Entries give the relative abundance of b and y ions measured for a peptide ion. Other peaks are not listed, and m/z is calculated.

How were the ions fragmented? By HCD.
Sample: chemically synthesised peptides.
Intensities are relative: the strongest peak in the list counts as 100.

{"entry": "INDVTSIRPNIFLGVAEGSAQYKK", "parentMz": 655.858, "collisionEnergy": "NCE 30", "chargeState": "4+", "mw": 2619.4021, "peak_list": [
  {"productMz": 147.113, "intensity": 27, "label": "y1"},
  {"productMz": 228.134, "intensity": 65, "label": "b2"},
  {"productMz": 275.208, "intensity": 7, "label": "y2"},
  {"productMz": 343.161, "intensity": 71, "label": "b3"},
  {"productMz": 438.271, "intensity": 8, "label": "y3"},
  {"productMz": 442.230, "intensity": 8, "label": "b4"},
  {"productMz": 455.735, "intensity": 8, "label": "y8 2+"},
  {"productMz": 491.254, "intensity": 29, "label": "y9 2+"},
  {"productMz": 498.777, "intensity": 10, "label": "b9 2+"},
  {"productMz": 540.788, "intensity": 26, "label": "y10 2+"},
  {"productMz": 543.277, "intensity": 12, "label": "b5"},
  {"productMz": 555.799, "intensity": 10, "label": "b10 2+"},
  {"productMz": 569.299, "intensity": 25, "label": "y11 2+"},
  {"productMz": 625.841, "intensity": 21, "label": "y12 2+"},
  {"productMz": 637.367, "intensity": 11, "label": "y5"},
  {"productMz": 664.374, "intensity": 14, "label": "y18 3+"},
  {"productMz": 693.385, "intensity": 27, "label": "y19 3+"},
  {"productMz": 724.399, "intensity": 19, "label": "y6"},
  {"productMz": 727.067, "intensity": 100, "label": "y20 3+"},
  {"productMz": 760.090, "intensity": 28, "label": "y21 3+"},
  {"productMz": 770.928, "intensity": 10, "label": "b14 2+"},
  {"productMz": 781.420, "intensity": 67, "label": "y7"},
  {"productMz": 798.432, "intensity": 49, "label": "y22 3+"},
  {"productMz": 836.447, "intensity": 41, "label": "y23 3+"},
  {"productMz": 910.463, "intensity": 51, "label": "y8"},
  {"productMz": 981.500, "intensity": 82, "label": "y9"},
  {"productMz": 996.547, "intensity": 13, "label": "b9"},
  {"productMz": 1137.590, "intensity": 36, "label": "y11"},
  {"productMz": 1250.674, "intensity": 10, "label": "y12"}
]}

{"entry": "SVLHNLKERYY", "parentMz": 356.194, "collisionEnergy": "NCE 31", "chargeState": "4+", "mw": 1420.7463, "peak_list": [
  {"productMz": 182.081, "intensity": 15, "label": "y1"},
  {"productMz": 187.108, "intensity": 8, "label": "b2"},
  {"productMz": 345.145, "intensity": 3, "label": "y2"},
  {"productMz": 374.861, "intensity": 29, "label": "y8 3+"},
  {"productMz": 379.695, "intensity": 4, "label": "y5 2+"},
  {"productMz": 412.556, "intensity": 17, "label": "y9 3+"},
  {"productMz": 436.237, "intensity": 5, "label": "y6 2+"},
  {"productMz": 437.251, "intensity": 1, "label": "b4"},
  {"productMz": 445.579, "intensity": 2, "label": "y10 3+"},
  {"productMz": 493.259, "intensity": 18, "label": "y7 2+"},
  {"productMz": 501.246, "intensity": 12, "label": "y3"},
  {"productMz": 561.788, "intensity": 100, "label": "y8 2+"},
  {"productMz": 618.330, "intensity": 17, "label": "y9 2+"},
  {"productMz": 630.288, "intensity": 40, "label": "y4"},
  {"productMz": 758.383, "intensity": 24, "label": "y5"},
  {"productMz": 871.467, "intensity": 19, "label": "y6"},
  {"productMz": 985.510, "intensity": 27, "label": "y7"}
]}

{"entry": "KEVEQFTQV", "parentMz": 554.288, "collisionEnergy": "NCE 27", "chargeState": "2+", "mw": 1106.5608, "peak_list": [
  {"productMz": 118.086, "intensity": 38, "label": "y1"},
  {"productMz": 246.145, "intensity": 53, "label": "y2"},
  {"productMz": 258.145, "intensity": 7, "label": "b2"},
  {"productMz": 307.661, "intensity": 8, "label": "b5 2+"},
  {"productMz": 347.193, "intensity": 24, "label": "y3"},
  {"productMz": 357.213, "intensity": 32, "label": "b3"},
  {"productMz": 381.195, "intensity": 10, "label": "b6 2+"},
  {"productMz": 431.719, "intensity": 51, "label": "b7 2+"},
  {"productMz": 486.256, "intensity": 30, "label": "b4"},
  {"productMz": 494.261, "intensity": 11, "label": "y4"},
  {"productMz": 495.748, "intensity": 12, "label": "b8 2+"},
  {"productMz": 614.314, "intensity": 79, "label": "b5"},
  {"productMz": 622.320, "intensity": 6, "label": "y5"},
  {"productMz": 751.362, "intensity": 3, "label": "y6"},
  {"productMz": 761.383, "intensity": 100, "label": "b6"},
  {"productMz": 862.430, "intensity": 84, "label": "b7"},
  {"productMz": 990.489, "intensity": 55, "label": "b8"}
]}

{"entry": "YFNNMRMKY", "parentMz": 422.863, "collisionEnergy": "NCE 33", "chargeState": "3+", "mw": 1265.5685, "peak_list": [
  {"productMz": 182.081, "intensity": 69, "label": "y1"},
  {"productMz": 310.176, "intensity": 24, "label": "y2"},
  {"productMz": 311.139, "intensity": 8, "label": "b2"},
  {"productMz": 364.683, "intensity": 4, "label": "y5 2+"},
  {"productMz": 413.687, "intensity": 5, "label": "b6 2+"},
  {"productMz": 421.704, "intensity": 20, "label": "y6 2+"},
  {"productMz": 441.217, "intensity": 3, "label": "y3"},
  {"productMz": 478.726, "intensity": 44, "label": "y7 2+"},
  {"productMz": 552.260, "intensity": 36, "label": "y8 2+"},
  {"productMz": 597.318, "intensity": 35, "label": "y4"},
  {"productMz": 728.358, "intensity": 60, "label": "y5"},
  {"productMz": 826.366, "intensity": 7, "label": "b6"},
  {"productMz": 842.401, "intensity": 100, "label": "y6"},
  {"productMz": 956.444, "intensity": 68, "label": "y7"}
]}

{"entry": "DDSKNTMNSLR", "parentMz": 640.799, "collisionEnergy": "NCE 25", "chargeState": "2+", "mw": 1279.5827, "peak_list": [
  {"productMz": 175.119, "intensity": 7, "label": "y1"},
  {"productMz": 231.061, "intensity": 4, "label": "b2"},
  {"productMz": 288.203, "intensity": 2, "label": "y2"},
  {"productMz": 318.093, "intensity": 3, "label": "b3"},
  {"productMz": 375.235, "intensity": 4, "label": "y3"},
  {"productMz": 446.188, "intensity": 4, "label": "b4"},
  {"productMz": 482.256, "intensity": 16, "label": "y8 2+"},
  {"productMz": 489.278, "intensity": 8, "label": "y4"},
  {"productMz": 497.201, "intensity": 1, "label": "b9 2+"},
  {"productMz": 525.772, "intensity": 100, "label": "y9 2+"},
  {"productMz": 560.231, "intensity": 7, "label": "b5"},
  {"productMz": 583.285, "intensity": 28, "label": "y10 2+"},
  {"productMz": 620.318, "intensity": 13, "label": "y5"},
  {"productMz": 661.279, "intensity": 4, "label": "b6"},
  {"productMz": 721.366, "intensity": 22, "label": "y6"},
  {"productMz": 792.319, "intensity": 2, "label": "b7"},
  {"productMz": 835.409, "intensity": 54, "label": "y7"},
  {"productMz": 906.362, "intensity": 1, "label": "b8"},
  {"productMz": 963.504, "intensity": 4, "label": "y8"},
  {"productMz": 993.394, "intensity": 1, "label": "b9"},
  {"productMz": 1050.536, "intensity": 2, "label": "y9"},
  {"productMz": 1106.478, "intensity": 1, "label": "b10"}
]}

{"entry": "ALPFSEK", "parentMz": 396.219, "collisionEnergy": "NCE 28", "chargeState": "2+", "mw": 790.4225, "peak_list": [
  {"productMz": 147.113, "intensity": 5, "label": "y1"},
  {"productMz": 185.128, "intensity": 18, "label": "b2"},
  {"productMz": 276.155, "intensity": 2, "label": "y2"},
  {"productMz": 304.158, "intensity": 100, "label": "y5 2+"},
  {"productMz": 360.700, "intensity": 1, "label": "y6 2+"},
  {"productMz": 363.187, "intensity": 18, "label": "y3"},
  {"productMz": 510.256, "intensity": 19, "label": "y4"},
  {"productMz": 607.309, "intensity": 89, "label": "y5"},
  {"productMz": 720.393, "intensity": 1, "label": "y6"}
]}

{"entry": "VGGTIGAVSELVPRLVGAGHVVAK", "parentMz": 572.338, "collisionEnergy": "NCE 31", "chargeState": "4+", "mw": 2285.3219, "peak_list": [
  {"productMz": 147.113, "intensity": 6, "label": "y1"},
  {"productMz": 157.097, "intensity": 12, "label": "b2"},
  {"productMz": 159.113, "intensity": 2, "label": "y3 2+"},
  {"productMz": 214.119, "intensity": 8, "label": "b3"},
  {"productMz": 218.150, "intensity": 5, "label": "y2"},
  {"productMz": 277.176, "intensity": 1, "label": "y5 2+"},
  {"productMz": 315.166, "intensity": 15, "label": "b4"},
  {"productMz": 317.218, "intensity": 10, "label": "y3"},
  {"productMz": 369.716, "intensity": 2, "label": "y8 2+"},
  {"productMz": 401.916, "intensity": 2, "label": "y12 3+"},
  {"productMz": 416.287, "intensity": 4, "label": "y4"},
  {"productMz": 419.251, "intensity": 1, "label": "y9 2+"},
  {"productMz": 428.250, "intensity": 3, "label": "b5"},
  {"productMz": 434.938, "intensity": 2, "label": "y13 3+"},
  {"productMz": 485.272, "intensity": 3, "label": "b6"},
  {"productMz": 544.658, "intensity": 5, "label": "y16 3+"},
  {"productMz": 553.346, "intensity": 2, "label": "y5"},
  {"productMz": 553.843, "intensity": 1, "label": "y11 2+"},
  {"productMz": 556.309, "intensity": 7, "label": "b7"},
  {"productMz": 577.681, "intensity": 3, "label": "y17 3+"},
  {"productMz": 601.360, "intensity": 1, "label": "y18 3+"},
  {"productMz": 602.370, "intensity": 55, "label": "y12 2+"},
  {"productMz": 610.367, "intensity": 4, "label": "y6"},
  {"productMz": 620.367, "intensity": 2, "label": "y19 3+"},
  {"productMz": 651.904, "intensity": 32, "label": "y13 2+"},
  {"productMz": 655.377, "intensity": 2, "label": "b8"},
  {"productMz": 658.062, "intensity": 2, "label": "y20 3+"},
  {"productMz": 681.404, "intensity": 2, "label": "y7"},
  {"productMz": 708.446, "intensity": 45, "label": "y14 2+"},
  {"productMz": 738.426, "intensity": 9, "label": "y8"},
  {"productMz": 772.967, "intensity": 27, "label": "y15 2+"},
  {"productMz": 816.483, "intensity": 100, "label": "y16 2+"},
  {"productMz": 837.494, "intensity": 2, "label": "y9"},
  {"productMz": 866.017, "intensity": 20, "label": "y17 2+"},
  {"productMz": 867.499, "intensity": 1, "label": "b19 2+"},
  {"productMz": 871.452, "intensity": 2, "label": "b10"},
  {"productMz": 901.536, "intensity": 7, "label": "y18 2+"},
  {"productMz": 930.047, "intensity": 40, "label": "y19 2+"},
  {"productMz": 986.589, "intensity": 4, "label": "y20 2+"},
  {"productMz": 1203.732, "intensity": 2, "label": "y12"}
]}

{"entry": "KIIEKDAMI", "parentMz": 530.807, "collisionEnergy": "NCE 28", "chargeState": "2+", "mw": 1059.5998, "peak_list": [
  {"productMz": 132.102, "intensity": 34, "label": "y1"},
  {"productMz": 242.186, "intensity": 27, "label": "b2"},
  {"productMz": 263.142, "intensity": 26, "label": "y2"},
  {"productMz": 355.270, "intensity": 18, "label": "b3"},
  {"productMz": 364.221, "intensity": 2, "label": "b6 2+"},
  {"productMz": 399.740, "intensity": 8, "label": "b7 2+"},
  {"productMz": 449.206, "intensity": 1, "label": "y4"},
  {"productMz": 465.260, "intensity": 40, "label": "b8 2+"},
  {"productMz": 484.313, "intensity": 13, "label": "b4"},
  {"productMz": 577.301, "intensity": 22, "label": "y5"},
  {"productMz": 612.408, "intensity": 7, "label": "b5"},
  {"productMz": 706.344, "intensity": 29, "label": "y6"},
  {"productMz": 727.435, "intensity": 6, "label": "b6"},
  {"productMz": 798.472, "intensity": 18, "label": "b7"},
  {"productMz": 819.428, "intensity": 100, "label": "y7"},
  {"productMz": 929.512, "intensity": 23, "label": "b8"},
  {"productMz": 932.512, "intensity": 38, "label": "y8"}
]}